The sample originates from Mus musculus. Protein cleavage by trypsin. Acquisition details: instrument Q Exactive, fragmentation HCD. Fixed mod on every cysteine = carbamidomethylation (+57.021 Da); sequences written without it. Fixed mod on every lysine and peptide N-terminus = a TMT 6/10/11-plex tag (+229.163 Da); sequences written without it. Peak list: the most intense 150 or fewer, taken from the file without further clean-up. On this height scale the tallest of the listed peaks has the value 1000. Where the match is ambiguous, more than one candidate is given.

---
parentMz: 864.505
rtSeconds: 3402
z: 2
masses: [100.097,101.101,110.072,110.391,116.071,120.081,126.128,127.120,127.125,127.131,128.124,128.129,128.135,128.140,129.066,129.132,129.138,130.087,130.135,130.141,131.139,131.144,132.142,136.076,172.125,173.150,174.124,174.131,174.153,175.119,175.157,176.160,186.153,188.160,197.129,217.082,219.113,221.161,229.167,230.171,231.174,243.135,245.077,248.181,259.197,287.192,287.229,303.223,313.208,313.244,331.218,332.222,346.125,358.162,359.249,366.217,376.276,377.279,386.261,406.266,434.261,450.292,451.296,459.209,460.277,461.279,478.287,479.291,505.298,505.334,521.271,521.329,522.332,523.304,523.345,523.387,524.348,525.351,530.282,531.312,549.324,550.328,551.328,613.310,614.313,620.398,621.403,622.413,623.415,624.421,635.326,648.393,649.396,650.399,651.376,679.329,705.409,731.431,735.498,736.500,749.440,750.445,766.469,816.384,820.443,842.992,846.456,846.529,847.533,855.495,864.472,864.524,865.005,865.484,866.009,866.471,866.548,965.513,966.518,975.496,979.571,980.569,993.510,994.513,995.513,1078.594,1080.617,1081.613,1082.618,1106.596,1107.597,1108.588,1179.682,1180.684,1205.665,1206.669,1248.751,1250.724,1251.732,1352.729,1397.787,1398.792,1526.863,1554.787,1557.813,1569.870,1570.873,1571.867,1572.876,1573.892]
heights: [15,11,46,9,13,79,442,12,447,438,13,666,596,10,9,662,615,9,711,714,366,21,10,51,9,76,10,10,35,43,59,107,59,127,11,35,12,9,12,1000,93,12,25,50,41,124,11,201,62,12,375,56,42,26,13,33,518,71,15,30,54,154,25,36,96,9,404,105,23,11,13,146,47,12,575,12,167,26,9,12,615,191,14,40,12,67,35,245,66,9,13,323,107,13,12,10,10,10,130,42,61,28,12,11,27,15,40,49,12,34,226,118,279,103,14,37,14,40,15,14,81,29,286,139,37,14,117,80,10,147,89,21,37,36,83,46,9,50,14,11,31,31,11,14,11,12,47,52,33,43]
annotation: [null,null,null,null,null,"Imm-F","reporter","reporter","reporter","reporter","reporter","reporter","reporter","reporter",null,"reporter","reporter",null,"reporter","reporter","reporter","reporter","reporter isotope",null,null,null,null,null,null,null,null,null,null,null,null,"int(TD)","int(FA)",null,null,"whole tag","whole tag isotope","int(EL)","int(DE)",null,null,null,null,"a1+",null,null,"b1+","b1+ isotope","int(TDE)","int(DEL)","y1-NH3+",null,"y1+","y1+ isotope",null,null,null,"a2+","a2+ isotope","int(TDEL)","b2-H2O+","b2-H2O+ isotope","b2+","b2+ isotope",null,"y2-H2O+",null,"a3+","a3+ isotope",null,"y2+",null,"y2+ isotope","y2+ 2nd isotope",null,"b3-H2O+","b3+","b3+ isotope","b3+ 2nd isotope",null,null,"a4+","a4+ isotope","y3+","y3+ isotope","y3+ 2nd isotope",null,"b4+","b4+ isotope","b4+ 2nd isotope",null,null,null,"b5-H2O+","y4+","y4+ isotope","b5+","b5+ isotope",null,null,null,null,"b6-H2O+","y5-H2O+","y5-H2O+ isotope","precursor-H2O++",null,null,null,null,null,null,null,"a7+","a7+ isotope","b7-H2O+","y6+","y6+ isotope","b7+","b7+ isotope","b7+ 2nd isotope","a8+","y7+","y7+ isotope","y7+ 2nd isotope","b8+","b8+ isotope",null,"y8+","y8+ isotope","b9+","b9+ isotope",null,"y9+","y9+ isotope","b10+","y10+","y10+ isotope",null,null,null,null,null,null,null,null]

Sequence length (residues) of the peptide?
Its length is 11 residues.

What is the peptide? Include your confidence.
TFAVTDELVFK, 0.99

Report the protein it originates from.
Coiled-coil domain-containing protein 22 (Ccdc22, Q9JIG7), residues 535 to 545.

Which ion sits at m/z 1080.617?
m/z 1080.617 is labelled y7+, which refers to the last 7 residues (TDELVFK), charge 1+.

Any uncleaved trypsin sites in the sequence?
There are none.

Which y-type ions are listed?
y1, y2, y3, y4, y6, y7, y8, y9 and y10.